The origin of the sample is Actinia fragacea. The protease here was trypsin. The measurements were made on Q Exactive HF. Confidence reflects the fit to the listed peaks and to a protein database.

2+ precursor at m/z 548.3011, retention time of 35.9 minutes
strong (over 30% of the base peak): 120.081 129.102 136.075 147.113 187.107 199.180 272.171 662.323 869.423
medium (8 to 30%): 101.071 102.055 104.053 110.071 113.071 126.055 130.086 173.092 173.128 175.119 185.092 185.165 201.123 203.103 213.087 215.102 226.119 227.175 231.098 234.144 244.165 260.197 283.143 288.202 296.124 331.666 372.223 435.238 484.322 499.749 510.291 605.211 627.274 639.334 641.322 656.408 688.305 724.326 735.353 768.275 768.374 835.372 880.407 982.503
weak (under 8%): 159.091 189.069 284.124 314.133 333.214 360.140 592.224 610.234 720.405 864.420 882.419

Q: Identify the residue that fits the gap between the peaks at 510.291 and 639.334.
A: Between the peaks lies a gap of 129.043, matching glutamate (E), for which the residue mass is 129.043.

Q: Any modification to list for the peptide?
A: The answer is no.

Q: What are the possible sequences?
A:
1) IITEESYIK (99%)

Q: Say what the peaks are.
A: 102.055: Imm-E | 129.102: y1-H2O | 130.086: y1-NH3 | 136.075: Imm-Y | 147.113: y1 | 199.180: a2 | 227.175: b2 | 260.197: y2 | 360.140: internal TEE | 510.291: y4 | 639.334: y5 | 768.374: y6 | 869.423: y7 | 982.503: y8

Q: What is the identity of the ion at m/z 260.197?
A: That's y2 at m/z 260.197, in other words the last 2 residues (IK), charge 1+.